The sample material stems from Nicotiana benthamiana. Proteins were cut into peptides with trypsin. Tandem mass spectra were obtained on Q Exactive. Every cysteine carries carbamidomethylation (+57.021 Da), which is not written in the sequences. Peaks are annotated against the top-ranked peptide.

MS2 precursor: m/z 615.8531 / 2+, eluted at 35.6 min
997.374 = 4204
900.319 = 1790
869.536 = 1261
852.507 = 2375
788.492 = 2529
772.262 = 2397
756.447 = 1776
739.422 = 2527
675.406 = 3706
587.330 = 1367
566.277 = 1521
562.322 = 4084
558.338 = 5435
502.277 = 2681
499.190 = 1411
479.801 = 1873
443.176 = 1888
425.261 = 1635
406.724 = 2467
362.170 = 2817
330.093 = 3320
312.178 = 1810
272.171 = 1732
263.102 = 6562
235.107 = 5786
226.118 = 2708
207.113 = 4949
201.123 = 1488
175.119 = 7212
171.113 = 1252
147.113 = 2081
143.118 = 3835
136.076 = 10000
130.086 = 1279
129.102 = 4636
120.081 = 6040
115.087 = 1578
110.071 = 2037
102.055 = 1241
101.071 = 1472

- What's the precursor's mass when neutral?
  It comes to 1229.692 Da, via (m/z − 1.00728) × 2.

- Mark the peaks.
  175.119 → y1
263.102 → b2
120.081 → immonium F
235.107 → a2
558.338 → y9(2+)
362.170 → b3
739.422 → y6-NH3
852.507 → y7-NH3
756.447 → y6
272.171 → y2
101.071 → immonium Q
869.536 → y7

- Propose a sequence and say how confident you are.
  DFVLSIQRPR (0.99)